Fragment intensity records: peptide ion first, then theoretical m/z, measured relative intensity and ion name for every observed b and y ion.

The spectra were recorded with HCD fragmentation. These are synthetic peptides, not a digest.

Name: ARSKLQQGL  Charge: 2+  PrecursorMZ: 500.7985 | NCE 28
m=132.102;h=13 = y_1+
m=189.123;h=19 = y_2+
m=228.146;h=17 = b_2+
m=317.182;h=38 = y_3+
m=342.711;h=24 = b_6++
m=406.741;h=39 = b_7++
m=435.251;h=33 = b_8++
m=443.272;h=18 = b_4+
m=556.357;h=46 = b_5+
m=684.415;h=100 = b_6+
m=773.452;h=17 = y_7+
m=812.474;h=11 = b_7+

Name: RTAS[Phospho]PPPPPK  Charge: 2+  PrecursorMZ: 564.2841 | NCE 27
m=147.113;h=2 = y_1+
m=244.166;h=8 = y_2+
m=258.156;h=2 = b_2+
m=329.193;h=3 = b_3+
m=341.218;h=27 = y_3+
m=345.652;h=23 = b_6++
m=394.179;h=20 = b_7++
m=438.271;h=29 = y_4+
m=496.192;h=13 = b_4+
m=535.324;h=7 = y_5+
m=593.244;h=3 = b_5+
m=632.377;h=100 = y_6+
m=690.297;h=12 = b_6+
m=787.350;h=4 = b_7+
m=870.412;h=2 = y_8+
m=884.403;h=3 = b_8+

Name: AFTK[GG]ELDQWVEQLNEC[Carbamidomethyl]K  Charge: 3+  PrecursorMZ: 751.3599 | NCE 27
m=147.113;h=5 = y_1+
m=219.113;h=15 = b_2+
m=307.143;h=16 = y_2+
m=320.160;h=5 = b_3+
m=396.189;h=3 = y_6++
m=436.186;h=9 = y_3+
m=460.230;h=2 = b_7++
m=460.711;h=4 = y_7++
m=510.245;h=6 = y_8++
m=524.259;h=3 = b_8++
m=550.229;h=37 = y_4+
m=562.298;h=4 = b_4+
m=603.285;h=19 = y_9++
m=617.299;h=11 = b_9++
m=663.313;h=28 = y_5+
m=666.833;h=5 = b_10++
m=667.314;h=4 = y_10++
m=691.341;h=6 = b_5+
m=731.354;h=4 = b_11++
m=791.372;h=30 = y_6+
m=795.383;h=2 = b_12++
m=804.425;h=12 = b_6+
m=851.925;h=1 = b_13++
m=919.452;h=8 = b_7+
m=920.414;h=100 = y_7+
m=966.960;h=7 = y_14++
m=973.468;h=1 = b_15++
m=1017.483;h=23 = y_15++
m=1019.483;h=41 = y_8+
m=1047.510;h=26 = b_8+
m=1205.562;h=13 = y_9+
m=1233.590;h=17 = b_9+
m=1332.658;h=5 = b_10+
m=1448.647;h=1 = y_11+
m=1461.701;h=2 = b_11+
m=1561.732;h=1 = y_12+
m=1690.774;h=1 = y_13+

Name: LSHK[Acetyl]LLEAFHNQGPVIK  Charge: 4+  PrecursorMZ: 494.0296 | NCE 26
m=147.113;h=10 = y_1+
m=201.123;h=2 = b_2+
m=228.663;h=1 = y_4++
m=254.648;h=3 = b_4++
m=260.197;h=11 = y_2+
m=311.190;h=15 = b_5++
m=338.182;h=1 = b_3+
m=367.732;h=6 = b_6++
m=432.253;h=5 = b_7++
m=446.754;h=17 = y_8++
m=451.582;h=5 = y_12+++
m=456.318;h=7 = y_4+
m=508.288;h=26 = b_4+
m=513.340;h=9 = y_5+
m=520.288;h=20 = y_9++
m=545.979;h=3 = y_14+++
m=555.806;h=52 = y_10++
m=591.665;h=8 = y_15+++
m=620.328;h=100 = y_11++
m=620.676;h=79 = y_16+++
m=621.372;h=70 = b_5+
m=641.398;h=4 = y_6+
m=666.857;h=1 = b_11++
m=676.870;h=48 = y_12++
m=733.412;h=9 = y_13++
m=734.456;h=8 = b_6+
m=755.441;h=15 = y_7+
m=759.397;h=8 = b_13++
m=818.464;h=8 = y_14++
m=857.457;h=4 = b_15++
m=892.500;h=6 = y_8+
m=1039.568;h=1 = y_9+

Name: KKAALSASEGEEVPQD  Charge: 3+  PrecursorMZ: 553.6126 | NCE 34
m=129.102;h=10 = b_2++
m=134.045;h=24 = y_1+
m=257.197;h=3 = b_2+
m=262.103;h=18 = y_2+
m=328.234;h=2 = b_3+
m=359.156;h=100 = y_3+
m=379.232;h=1 = b_8++
m=399.271;h=4 = b_4+
m=443.753;h=3 = b_9++
m=458.225;h=2 = y_4+
m=472.264;h=6 = b_10++
m=512.355;h=13 = b_5+
m=536.785;h=20 = b_11++
m=599.388;h=7 = b_6+
m=601.307;h=48 = b_12++
m=650.841;h=20 = b_13++
m=670.425;h=9 = b_7+
m=699.367;h=2 = b_14++
m=757.457;h=5 = b_8+
m=886.499;h=6 = b_9+
m=943.521;h=4 = b_10+
m=1072.563;h=7 = b_11+
m=1201.606;h=12 = b_12+
m=1300.674;h=3 = b_13+

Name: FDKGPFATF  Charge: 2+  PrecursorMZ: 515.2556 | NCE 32
m=166.086;h=100 = y_1+
m=263.103;h=9 = b_2+
m=267.134;h=48 = y_2+
m=391.198;h=4 = b_3+
m=448.219;h=6 = b_4+
m=545.272;h=10 = b_5+
m=692.340;h=16 = b_6+
m=763.377;h=26 = b_7+
m=767.409;h=13 = y_7+
m=864.425;h=18 = b_8+
m=882.436;h=12 = y_8+